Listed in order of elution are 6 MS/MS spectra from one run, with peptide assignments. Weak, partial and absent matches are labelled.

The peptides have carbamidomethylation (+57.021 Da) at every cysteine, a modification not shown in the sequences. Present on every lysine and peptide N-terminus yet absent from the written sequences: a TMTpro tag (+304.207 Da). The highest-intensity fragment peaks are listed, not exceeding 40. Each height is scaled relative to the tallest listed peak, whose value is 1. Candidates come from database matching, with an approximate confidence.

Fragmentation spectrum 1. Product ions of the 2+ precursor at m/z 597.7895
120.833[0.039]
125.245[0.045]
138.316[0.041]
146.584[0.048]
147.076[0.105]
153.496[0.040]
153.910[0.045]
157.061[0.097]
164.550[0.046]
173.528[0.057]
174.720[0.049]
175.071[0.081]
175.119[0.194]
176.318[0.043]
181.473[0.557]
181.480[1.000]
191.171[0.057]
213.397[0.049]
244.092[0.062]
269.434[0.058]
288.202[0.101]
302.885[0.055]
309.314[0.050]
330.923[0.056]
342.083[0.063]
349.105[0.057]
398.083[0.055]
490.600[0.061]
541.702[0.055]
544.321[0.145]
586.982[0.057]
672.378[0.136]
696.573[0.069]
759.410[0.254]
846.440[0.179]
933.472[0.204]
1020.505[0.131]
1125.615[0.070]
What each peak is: nothing assigned
Candidates: unidentified

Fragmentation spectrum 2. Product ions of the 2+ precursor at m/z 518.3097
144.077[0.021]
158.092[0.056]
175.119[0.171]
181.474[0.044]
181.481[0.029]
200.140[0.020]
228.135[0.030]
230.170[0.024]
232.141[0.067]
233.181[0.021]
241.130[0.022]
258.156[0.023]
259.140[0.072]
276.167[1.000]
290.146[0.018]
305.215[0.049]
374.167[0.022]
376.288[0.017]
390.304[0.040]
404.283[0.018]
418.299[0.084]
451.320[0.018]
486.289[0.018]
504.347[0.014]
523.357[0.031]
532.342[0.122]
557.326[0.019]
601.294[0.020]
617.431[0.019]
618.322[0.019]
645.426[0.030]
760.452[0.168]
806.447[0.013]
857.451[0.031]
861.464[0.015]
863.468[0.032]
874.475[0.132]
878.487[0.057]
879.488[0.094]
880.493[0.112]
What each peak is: 158.092 -> y(1)-NH3+ | 175.119 -> y(1)+ | 228.135 -> internal GGL | 258.156 -> y(2)-H2O+ | 259.140 -> y(2)-NH3+ | 276.167 -> y(2)+ | 305.215 -> whole tag | 374.167 -> y(3)-NH3+ | 390.304 -> a(1)+ | 418.299 -> b(1)+ | 504.347 -> a(3)+ | 532.342 -> b(3)+ | 601.294 -> y(6)-NH3+ | 617.431 -> a(4)+ | 618.322 -> y(6)+ | 645.426 -> b(4)+ | 760.452 -> b(5)+
Candidates:
  LGGLDTR, probability 70%

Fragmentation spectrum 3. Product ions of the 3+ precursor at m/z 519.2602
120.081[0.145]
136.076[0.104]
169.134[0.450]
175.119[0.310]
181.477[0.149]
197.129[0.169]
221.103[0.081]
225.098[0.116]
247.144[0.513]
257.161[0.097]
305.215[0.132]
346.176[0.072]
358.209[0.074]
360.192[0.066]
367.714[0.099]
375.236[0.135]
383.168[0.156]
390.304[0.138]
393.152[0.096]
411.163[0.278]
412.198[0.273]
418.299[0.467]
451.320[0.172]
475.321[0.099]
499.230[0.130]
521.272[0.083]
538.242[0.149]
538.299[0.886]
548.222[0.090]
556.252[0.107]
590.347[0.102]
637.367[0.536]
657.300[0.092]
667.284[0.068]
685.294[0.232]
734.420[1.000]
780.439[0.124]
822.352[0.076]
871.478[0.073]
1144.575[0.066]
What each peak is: nothing assigned
Candidates: none found

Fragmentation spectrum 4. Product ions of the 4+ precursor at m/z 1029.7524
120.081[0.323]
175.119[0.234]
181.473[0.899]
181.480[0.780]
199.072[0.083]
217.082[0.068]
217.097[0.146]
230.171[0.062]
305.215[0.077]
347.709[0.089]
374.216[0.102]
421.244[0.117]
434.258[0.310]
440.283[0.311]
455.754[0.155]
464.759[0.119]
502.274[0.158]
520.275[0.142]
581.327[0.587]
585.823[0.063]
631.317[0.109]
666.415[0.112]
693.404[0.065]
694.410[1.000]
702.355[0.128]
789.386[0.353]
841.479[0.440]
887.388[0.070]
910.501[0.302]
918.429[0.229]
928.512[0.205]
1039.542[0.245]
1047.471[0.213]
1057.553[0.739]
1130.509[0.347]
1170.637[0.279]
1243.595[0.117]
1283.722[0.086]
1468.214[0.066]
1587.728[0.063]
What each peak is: nothing assigned
Candidates: no confident match

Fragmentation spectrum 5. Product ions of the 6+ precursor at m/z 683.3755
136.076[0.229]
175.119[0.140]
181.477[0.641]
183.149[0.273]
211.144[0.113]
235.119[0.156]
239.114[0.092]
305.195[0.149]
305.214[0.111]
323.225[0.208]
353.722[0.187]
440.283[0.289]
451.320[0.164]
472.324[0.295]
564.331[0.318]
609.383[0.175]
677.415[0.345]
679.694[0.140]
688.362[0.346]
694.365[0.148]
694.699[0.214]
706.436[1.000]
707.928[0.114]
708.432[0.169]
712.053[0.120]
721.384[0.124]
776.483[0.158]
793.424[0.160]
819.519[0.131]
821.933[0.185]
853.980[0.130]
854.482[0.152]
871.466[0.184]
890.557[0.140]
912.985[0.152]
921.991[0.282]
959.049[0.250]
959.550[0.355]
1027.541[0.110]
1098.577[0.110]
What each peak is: nothing assigned
Candidates: unassigned

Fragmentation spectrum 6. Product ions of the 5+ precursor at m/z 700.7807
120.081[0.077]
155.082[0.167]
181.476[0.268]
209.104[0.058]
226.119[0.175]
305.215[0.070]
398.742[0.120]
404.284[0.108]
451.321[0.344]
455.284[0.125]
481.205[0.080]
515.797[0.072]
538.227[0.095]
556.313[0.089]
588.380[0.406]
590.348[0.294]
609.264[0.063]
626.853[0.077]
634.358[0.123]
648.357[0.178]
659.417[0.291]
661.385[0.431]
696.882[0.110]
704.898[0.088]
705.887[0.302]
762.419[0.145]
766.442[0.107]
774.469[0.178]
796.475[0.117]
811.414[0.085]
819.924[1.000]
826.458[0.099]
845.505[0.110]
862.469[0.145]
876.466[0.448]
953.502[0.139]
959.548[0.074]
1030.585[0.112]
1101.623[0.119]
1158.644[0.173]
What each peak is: nothing assigned
Candidates: unidentified

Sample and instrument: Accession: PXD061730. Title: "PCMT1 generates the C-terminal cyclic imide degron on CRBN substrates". The study covers Homo sapiens and Mus musculus. Sample conditions: run type: fraction series; material: hippocampus; tmt channels: wild type and Crbn knockout mice (4 each); fraction: 7. Digestion protease: trypsin. These are HCD spectra acquired on Orbitrap Eclipse.